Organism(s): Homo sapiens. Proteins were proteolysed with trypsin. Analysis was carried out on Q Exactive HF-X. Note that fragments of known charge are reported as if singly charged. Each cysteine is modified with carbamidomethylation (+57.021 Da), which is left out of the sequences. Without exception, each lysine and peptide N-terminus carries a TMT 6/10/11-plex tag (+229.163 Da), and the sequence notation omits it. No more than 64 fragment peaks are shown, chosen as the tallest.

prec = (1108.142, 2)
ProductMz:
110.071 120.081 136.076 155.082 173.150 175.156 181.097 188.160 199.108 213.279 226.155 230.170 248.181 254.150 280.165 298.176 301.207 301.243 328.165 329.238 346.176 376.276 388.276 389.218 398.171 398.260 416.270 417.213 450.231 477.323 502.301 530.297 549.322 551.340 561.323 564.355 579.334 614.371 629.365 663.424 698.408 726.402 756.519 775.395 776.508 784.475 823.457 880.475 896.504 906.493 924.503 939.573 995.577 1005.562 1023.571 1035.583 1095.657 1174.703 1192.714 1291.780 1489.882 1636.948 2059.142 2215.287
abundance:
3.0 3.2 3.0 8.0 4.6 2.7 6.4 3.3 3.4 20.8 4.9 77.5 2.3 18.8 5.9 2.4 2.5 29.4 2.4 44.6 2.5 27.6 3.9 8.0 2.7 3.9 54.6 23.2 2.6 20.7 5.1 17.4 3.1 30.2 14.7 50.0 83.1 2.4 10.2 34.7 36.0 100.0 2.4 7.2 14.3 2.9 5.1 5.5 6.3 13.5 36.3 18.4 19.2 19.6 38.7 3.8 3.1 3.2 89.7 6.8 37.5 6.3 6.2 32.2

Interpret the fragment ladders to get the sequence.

The precursor, m/z 1108.142 with charge state 2+, has neutral mass 2214.269 Da.

The y ions, taken from the C-terminus, build up from water plus a proton (19.018):
y1 376.276: +357.258 = K(+229.16)
y2 477.323: +101.047 = T
y3 564.355: +87.032 = S
y4 663.424: +99.069 = V
y5 776.508: +113.084 = L/I
y6 939.573: +163.065 = Y
y 1095.657: +156.084 = a gap (could be R, or G + V, in either order)
y 1192.714: +97.057 = P
y 1291.780: +99.066 = V
y 1489.882: +198.102 = a gap (could be P + T, in either order)
y 1636.948: +147.066 = F
Taking the last y ion from MH+ leaves 578.33 = a gap, not read here

b series read N-terminus first; origin at a proton (1.007):
b1 329.238: +328.231 = V with the terminal +229.16
b2 416.270: +87.032 = S
b3 579.334: +163.064 = Y
b4 726.402: +147.068 = F
b5 823.457: +97.055 = P
b6 924.503: +101.046 = T
b7 1023.571: +99.068 = V

These steps get as far as VSYFPTVP(156.084 Da)YLVSTK, leaving the gaps open. L stands for leucine or isoleucine, which have the same mass.

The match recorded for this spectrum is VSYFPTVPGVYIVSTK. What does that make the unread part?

156.084 = GV (calculated 156.090)
Total: 2214.271 Da calculated, 2214.269 Da from the precursor.

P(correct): 99%
Interpreted peaks: 376.276 y1, 477.323 y2, 564.355 y3, 663.424 y4, 776.508 y5, 939.573 y6, 1095.657 y8, 1192.714 y9, 1291.780 y10, 1489.882 y12, 1636.948 y13, 329.238 b1, 416.270 b2, 579.334 b3, 726.402 b4, 823.457 b5, 924.503 b6, 1023.571 b7, 1174.703 y9-H2O, 398.260 b2-H2O, 561.323 b3-H2O, 906.493 b6-H2O, 1005.562 b7-H2O, 301.243 a1, 388.276 a2, 551.340 a3, 698.408 a4, 896.504 a6, 995.577 a7, 2215.287 precursor, 155.082 int. PG, 181.097 int. PT-H2O, 199.108 int. PT, 254.150 int. VPG, 280.165 int. PTV-H2O, 298.176 int. PTV, 328.165 int. FPT-H2O, 346.176 int. FPT, 398.171 int. SYF, 417.213 int. PGVY, 530.297 int. PGVYI, 629.365 int. PGVYIV, 120.081 F immonium, 136.076 Y immonium, 230.170 whole tag